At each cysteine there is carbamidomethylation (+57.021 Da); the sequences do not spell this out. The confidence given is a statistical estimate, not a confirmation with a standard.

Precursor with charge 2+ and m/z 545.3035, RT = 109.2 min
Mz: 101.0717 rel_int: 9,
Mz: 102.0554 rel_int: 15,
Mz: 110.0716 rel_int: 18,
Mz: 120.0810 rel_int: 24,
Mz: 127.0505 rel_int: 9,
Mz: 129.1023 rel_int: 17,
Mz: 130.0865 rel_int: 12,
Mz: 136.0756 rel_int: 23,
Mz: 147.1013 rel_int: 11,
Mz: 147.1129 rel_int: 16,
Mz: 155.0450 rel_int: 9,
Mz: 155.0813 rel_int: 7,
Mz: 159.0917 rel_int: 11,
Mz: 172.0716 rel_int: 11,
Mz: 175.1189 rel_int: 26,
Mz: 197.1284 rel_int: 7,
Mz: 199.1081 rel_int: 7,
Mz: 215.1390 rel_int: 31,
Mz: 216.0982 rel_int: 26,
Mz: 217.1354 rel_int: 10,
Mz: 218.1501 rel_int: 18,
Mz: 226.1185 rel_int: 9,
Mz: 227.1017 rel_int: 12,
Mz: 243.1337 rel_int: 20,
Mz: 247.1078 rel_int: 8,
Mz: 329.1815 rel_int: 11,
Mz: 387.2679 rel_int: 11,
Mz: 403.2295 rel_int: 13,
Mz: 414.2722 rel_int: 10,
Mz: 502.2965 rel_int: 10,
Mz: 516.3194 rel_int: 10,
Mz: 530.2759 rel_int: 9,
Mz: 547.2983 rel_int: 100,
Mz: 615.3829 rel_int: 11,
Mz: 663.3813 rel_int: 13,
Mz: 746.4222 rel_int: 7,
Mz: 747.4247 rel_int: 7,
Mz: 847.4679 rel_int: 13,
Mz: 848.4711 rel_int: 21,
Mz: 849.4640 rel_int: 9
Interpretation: LETMLDVIR 0.99
Chemical formula: C47H84N12O15S
Theoretical neutral mass: 1088.5900 Da
Matched intensity: 23%
Backbone bonds with an ion: 6 of 8
Protein: Kinesin motor domain-containing protein (CHLRE_19g750197v5, A0A2K3CNE1)
Protein positions: 296-304
Species: Chlamydomonas reinhardtii
Precursor neutral mass: 1088.592 Da
Stretches of unproven order: L1-E2, V7-I8
Ions assigned: 102.06 -> E immonium | 175.12 -> y1+ | 215.14 -> a2+ | 243.13 -> b2+ | 387.27 -> y3+ | 502.30 -> y4+ | 615.38 -> y5+ | 746.42 -> y6+ | 847.47 -> y7+

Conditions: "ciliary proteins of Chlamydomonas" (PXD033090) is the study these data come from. The biological material was derived from Chlamydomonas reinhardtii. Conditions of this sample: strain: 21gr (CC-1690, mt+); genotype: wild type; material: cilia. The peptides result from digestion with trypsin. Instrument: Q Exactive HF (fragmentation by HCD).